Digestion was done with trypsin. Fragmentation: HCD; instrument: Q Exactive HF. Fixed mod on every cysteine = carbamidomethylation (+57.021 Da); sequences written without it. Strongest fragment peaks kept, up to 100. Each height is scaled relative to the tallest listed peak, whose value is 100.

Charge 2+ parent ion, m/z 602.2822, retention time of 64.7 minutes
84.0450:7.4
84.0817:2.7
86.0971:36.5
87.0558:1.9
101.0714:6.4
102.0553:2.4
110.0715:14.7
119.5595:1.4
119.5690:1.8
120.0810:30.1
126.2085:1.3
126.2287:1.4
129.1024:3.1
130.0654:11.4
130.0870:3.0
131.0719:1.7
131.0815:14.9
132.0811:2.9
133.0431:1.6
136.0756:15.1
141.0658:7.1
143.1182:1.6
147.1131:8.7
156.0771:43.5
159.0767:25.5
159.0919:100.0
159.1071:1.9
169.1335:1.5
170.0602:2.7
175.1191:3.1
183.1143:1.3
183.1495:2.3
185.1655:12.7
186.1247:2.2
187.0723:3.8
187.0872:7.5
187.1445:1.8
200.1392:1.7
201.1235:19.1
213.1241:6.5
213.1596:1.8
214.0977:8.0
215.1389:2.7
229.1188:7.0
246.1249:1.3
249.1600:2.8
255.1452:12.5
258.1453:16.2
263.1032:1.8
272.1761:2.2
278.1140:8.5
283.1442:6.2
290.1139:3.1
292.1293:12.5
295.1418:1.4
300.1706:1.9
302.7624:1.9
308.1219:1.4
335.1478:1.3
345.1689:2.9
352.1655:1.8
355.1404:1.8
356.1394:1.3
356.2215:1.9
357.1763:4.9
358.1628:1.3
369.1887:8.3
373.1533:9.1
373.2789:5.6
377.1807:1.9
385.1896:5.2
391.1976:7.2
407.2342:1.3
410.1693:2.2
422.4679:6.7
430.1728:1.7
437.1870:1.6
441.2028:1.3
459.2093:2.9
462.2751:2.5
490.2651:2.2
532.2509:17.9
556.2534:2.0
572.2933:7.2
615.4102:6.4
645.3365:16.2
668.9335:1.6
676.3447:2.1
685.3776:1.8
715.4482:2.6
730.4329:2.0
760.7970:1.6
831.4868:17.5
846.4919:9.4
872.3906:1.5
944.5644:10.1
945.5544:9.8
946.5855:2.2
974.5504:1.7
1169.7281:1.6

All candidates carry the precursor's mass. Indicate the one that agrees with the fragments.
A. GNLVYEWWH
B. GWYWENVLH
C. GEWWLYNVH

It's C: GEWWLYNVH.

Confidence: confident
Interpreted peaks:
84.0450 → imm(E-H2O)
86.0971 → imm(L/I)
87.0558 → imm(N)
102.0553 → imm(E)
110.0715 → imm(H)
136.0756 → imm(Y)
156.0771 → y1
159.0767 → a2
159.0919 → imm(W)
187.0723 → b2
255.1452 → y2
272.1761 → int WL-CO
278.1140 → int YN
300.1706 → int WL
352.1655 → y3-NH3
355.1404 → b3-H2O
369.1887 → y3
373.1533 → b3
377.1807 → int YNV
391.1976 → int LYN
490.2651 → int LYNV
532.2509 → y4
645.3365 → y5